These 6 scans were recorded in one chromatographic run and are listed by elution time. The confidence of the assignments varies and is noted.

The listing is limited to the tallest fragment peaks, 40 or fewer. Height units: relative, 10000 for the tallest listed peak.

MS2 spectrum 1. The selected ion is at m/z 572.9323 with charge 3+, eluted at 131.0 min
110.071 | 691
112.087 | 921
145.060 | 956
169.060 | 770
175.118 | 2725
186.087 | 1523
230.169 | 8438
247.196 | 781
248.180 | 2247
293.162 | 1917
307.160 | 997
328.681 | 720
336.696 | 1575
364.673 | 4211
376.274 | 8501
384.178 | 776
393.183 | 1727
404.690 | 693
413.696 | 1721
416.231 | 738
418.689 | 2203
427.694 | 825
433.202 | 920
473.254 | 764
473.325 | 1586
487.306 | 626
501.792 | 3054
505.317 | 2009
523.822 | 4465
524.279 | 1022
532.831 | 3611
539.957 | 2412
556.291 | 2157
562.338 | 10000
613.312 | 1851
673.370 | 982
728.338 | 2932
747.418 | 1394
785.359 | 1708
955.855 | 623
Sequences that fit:
1) [TMT6plex]-GEGT[Phospho]GDGSGQGEK[TMT6plex]: 0.99
Elemental formula: C60[13C]8H112N17[15N]2O30P
Ions assigned:
m/z 145.060: int GS
m/z 186.087: int GQ
m/z 230.169: intact tag
m/z 336.696: y4-H2O++
m/z 376.274: y1+
m/z 416.231: b2+
m/z 473.254: b3+
m/z 487.306: y2-H2O+
m/z 505.317: y2+
m/z 556.291: b4-H3PO4+
m/z 562.338: y3+
m/z 613.312: b5-H3PO4+
m/z 673.370: y4-NH3+
m/z 728.338: b6-H3PO4+
m/z 747.418: y5+
m/z 785.359: b7-H3PO4+

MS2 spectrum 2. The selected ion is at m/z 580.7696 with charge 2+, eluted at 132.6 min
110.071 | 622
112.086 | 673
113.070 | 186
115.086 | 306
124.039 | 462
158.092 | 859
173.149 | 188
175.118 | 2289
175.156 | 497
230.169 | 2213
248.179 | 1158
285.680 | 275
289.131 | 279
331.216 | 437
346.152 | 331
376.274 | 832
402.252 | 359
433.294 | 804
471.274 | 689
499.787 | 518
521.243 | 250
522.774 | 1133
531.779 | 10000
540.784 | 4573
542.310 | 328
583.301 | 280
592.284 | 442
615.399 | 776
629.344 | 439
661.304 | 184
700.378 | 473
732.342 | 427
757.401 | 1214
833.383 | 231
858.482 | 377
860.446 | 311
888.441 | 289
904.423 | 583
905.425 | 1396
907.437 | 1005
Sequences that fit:
1) [TMT6plex]-TAS[Phospho]ASAGMR: 0.99
Elemental formula: C40[13C]4H79N13[15N]O18PS
Ions assigned:
m/z 112.086: R-NH3 immonium
m/z 158.092: y1-NH3+
m/z 175.118: y1+
m/z 230.169: intact tag
m/z 289.131: y2-NH3+
m/z 331.216: b1+
m/z 346.152: y3-NH3+
m/z 402.252: b2+
m/z 471.274: b3-H3PO4+
m/z 521.243: y5+
m/z 531.779: precursor-H3PO4++
m/z 542.310: b4-H3PO4+
m/z 592.284: y6+
m/z 629.344: b5-H3PO4+
m/z 661.304: y7-H3PO4+
m/z 700.378: b6-H3PO4+
m/z 732.342: y8-H3PO4+
m/z 757.401: b7-H3PO4+
m/z 888.441: b8-H3PO4+

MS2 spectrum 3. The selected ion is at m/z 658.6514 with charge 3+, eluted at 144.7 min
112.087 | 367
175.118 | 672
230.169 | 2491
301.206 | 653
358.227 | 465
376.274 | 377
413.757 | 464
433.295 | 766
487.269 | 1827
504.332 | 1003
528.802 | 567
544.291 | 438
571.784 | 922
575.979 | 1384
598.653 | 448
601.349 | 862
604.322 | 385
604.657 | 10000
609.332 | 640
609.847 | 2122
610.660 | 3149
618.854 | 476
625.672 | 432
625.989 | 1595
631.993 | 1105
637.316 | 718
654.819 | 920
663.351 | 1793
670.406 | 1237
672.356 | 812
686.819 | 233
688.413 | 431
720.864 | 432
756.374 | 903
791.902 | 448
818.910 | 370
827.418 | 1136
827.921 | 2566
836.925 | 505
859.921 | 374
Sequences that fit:
1) [TMT6plex]-AADGM[Oxidation]ETERPS[Phospho]AGK[TMT6plex]: 0.65
2) [TMT6plex]-AADGM[Oxidation]ET[Phospho]ERPSAGK[TMT6plex]: 0.30
Positional isomers that this scan does not fully resolve.
Ions assigned for the leading candidate:
m/z 112.087: R-NH3 immonium
m/z 230.169: intact tag
m/z 301.206: b1+
m/z 376.274: y1+
m/z 413.757: y6-H3PO4++
m/z 433.295: y2+
m/z 487.269: b3+
m/z 504.332: y3+
m/z 528.802: y8-H3PO4++
m/z 544.291: b4+
m/z 625.989: precursor-H3PO4+++
m/z 637.316: precursor-CH4SO+++
m/z 670.406: y5-H3PO4+
m/z 686.819: b11-H3PO4++
m/z 756.374: b6-CH4SO+

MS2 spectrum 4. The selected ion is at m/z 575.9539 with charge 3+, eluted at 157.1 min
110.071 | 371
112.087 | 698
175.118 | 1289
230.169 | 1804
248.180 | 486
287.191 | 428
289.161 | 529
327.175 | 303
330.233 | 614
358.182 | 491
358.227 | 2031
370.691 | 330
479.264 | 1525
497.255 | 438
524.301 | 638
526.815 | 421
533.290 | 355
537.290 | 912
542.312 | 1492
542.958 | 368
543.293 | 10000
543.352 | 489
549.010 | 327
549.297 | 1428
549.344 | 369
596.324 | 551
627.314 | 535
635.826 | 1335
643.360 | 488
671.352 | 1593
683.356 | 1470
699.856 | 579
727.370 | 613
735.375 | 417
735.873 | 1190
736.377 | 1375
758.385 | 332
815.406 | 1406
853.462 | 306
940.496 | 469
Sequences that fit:
1) [TMT6plex]-GAPSESGLSVRS[Phospho]NR: 0.80
2) [TMT6plex]-GAPSESGLS[Phospho]VRSNR: 0.15
Positional isomers that this scan does not fully resolve.
Ions assigned for the leading candidate:
m/z 112.087: R-NH3 immonium
m/z 175.118: y1+
m/z 230.169: intact tag
m/z 287.191: b1+
m/z 289.161: y2+
m/z 330.233: a2+
m/z 358.182: y3-H3PO4+
m/z 358.227: b2+
m/z 479.264: y9-H3PO4++
m/z 524.301: b4-H2O+
m/z 542.312: b4+
m/z 543.293: precursor-H3PO4+++
m/z 635.826: y12-H3PO4++
m/z 643.360: a5+
m/z 671.352: b5+
m/z 758.385: b6+
m/z 815.406: b7+

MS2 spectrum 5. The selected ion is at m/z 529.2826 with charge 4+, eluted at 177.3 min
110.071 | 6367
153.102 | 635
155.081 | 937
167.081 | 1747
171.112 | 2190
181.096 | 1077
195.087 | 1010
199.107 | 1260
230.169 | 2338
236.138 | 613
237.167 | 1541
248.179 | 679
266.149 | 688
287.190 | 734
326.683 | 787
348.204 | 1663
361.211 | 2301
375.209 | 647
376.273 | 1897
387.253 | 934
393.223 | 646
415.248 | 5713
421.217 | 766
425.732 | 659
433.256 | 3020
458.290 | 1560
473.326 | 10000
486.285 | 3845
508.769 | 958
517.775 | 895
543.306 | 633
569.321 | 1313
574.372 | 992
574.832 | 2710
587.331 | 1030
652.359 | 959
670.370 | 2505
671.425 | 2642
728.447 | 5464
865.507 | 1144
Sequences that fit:
1) [TMT6plex]-GQATT[Phospho]PTPSVHGPTPK[TMT6plex]: 0.55
2) [TMT6plex]-GQATTPT[Phospho]PSVHGPTPK[TMT6plex]: 0.40
Positional isomers that this scan does not fully resolve.
Ions assigned for the leading candidate:
m/z 110.071: H immonium
m/z 155.081: int GP
m/z 171.112: int PT-CO
m/z 181.096: int PT-H2O
m/z 195.087: int HG
m/z 199.107: int PT
m/z 230.169: intact tag
m/z 237.167: y2++
m/z 287.190: b1+
m/z 376.273: y1+
m/z 387.253: a2+
m/z 415.248: b2+
m/z 421.217: int PSVH
m/z 433.256: y6++
m/z 458.290: a3+
m/z 473.326: y2+
m/z 486.285: b3+
m/z 569.321: b4-H2O+
m/z 574.372: y3+
m/z 574.832: y9++
m/z 587.331: b4+
m/z 670.370: b5-H3PO4+
m/z 671.425: y4+
m/z 728.447: y5+
m/z 865.507: y6+

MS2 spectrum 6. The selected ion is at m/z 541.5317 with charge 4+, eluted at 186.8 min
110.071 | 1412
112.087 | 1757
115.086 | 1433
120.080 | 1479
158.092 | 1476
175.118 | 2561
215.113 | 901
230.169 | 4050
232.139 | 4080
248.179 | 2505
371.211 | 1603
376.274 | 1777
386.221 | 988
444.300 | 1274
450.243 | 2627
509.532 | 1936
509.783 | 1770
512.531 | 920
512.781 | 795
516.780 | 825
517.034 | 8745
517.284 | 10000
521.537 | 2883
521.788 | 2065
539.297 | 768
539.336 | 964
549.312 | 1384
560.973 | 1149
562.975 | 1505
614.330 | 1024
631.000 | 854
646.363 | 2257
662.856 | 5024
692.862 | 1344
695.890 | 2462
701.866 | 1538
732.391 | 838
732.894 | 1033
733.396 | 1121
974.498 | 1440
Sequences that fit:
1) [TMT6plex]-S[Phospho]SAGARPPRPGSSPVAFGR: 0.60
2) [TMT6plex]-SS[Phospho]AGARPPRPGSSPVAFGR: 0.40
Positional isomers that this scan does not fully resolve.
Ions assigned for the leading candidate:
m/z 112.087: R-NH3 immonium
m/z 120.080: F immonium
m/z 158.092: y1-NH3+
m/z 175.118: y1+
m/z 215.113: y2-NH3+
m/z 230.169: intact tag
m/z 232.139: y2+
m/z 371.211: b6-H3PO4++
m/z 386.221: b2-H3PO4+
m/z 450.243: y4+
m/z 517.034: precursor-H3PO4++++
m/z 517.284: precursor-H3PO4++++ iso1
m/z 549.312: y5+
m/z 614.330: y12++
m/z 646.363: y6+
m/z 662.856: y13++
m/z 732.391: y14-NH3++
m/z 732.894: y14-NH3++ iso1
m/z 733.396: y7+
m/z 974.498: y10+

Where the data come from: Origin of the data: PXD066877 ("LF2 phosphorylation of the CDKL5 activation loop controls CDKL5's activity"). Species of origin: Chlamydomonas reinhardtii. Flagella proteins separated by SDS-PAGE, in-gel trypsin digestion, TMT 6-plex labelling, high-pH reversed-phase fractionation (8 fractions) or Fe-NTA phosphopeptide enrichment; nanoLC C18 on Q Exactive Plus or Orbitrap Fusion. Conditions of this sample: method: TMT 6-plex, Q Exactive Plus. Proteins were subjected to digestion with trypsin. Fragmentation used: HCD.